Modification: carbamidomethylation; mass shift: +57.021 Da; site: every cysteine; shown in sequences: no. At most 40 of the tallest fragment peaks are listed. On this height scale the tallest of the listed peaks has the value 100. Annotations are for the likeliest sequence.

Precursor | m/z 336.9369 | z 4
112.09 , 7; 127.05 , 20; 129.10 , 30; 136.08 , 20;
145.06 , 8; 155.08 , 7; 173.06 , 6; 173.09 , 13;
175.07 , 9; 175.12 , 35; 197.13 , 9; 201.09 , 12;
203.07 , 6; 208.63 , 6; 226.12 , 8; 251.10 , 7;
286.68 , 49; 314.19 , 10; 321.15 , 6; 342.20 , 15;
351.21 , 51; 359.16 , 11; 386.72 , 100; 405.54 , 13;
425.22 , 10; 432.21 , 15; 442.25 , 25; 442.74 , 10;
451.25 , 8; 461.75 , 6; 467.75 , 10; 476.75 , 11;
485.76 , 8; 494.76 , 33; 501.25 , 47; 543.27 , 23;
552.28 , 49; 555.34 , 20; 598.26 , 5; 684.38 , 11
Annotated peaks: {"y1 +R": 175.12, "y4^2 +LQR": 286.68, "y5^2 +E": 351.21, "y6^2 +A": 386.72, "y7^2 +E": 451.25, "y8^2 +S": 494.76, "y9^2 +D": 552.28, "y2-NH3": 314.19, "y4-NH3": 555.34, "y5-NH3": 684.38, "y5-H2O^2": 342.20, "y8-H2O^2": 485.76, "y9-H2O^2": 543.27, "int(EA-CO)": 173.09, "int(DS-CO)": 175.07, "int(EA)": 201.09, "int(DS)": 203.07, "immonium R-NH3": 112.09}
Possible peptides:
#1 LKDSEAELQRR: very high, 99%
Mods: none
Theoretical neutral mass: 1343.7157 Da
Protein match: Septin-7 (SEPTIN7, Q16181)
Residues: 372-382
Taxon: Homo sapiens

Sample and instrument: Organism of origin: Homo sapiens. Experimental condition: clinical group: histologically normal; time: adult; material: frontal cortex; extract: basic reversed-phase peptide fractionation; method: basic reversed-phase fractionation, LTQ Orbitrap Elite; fraction: 04. Digestion enzyme: trypsin. Frag. method: HCD.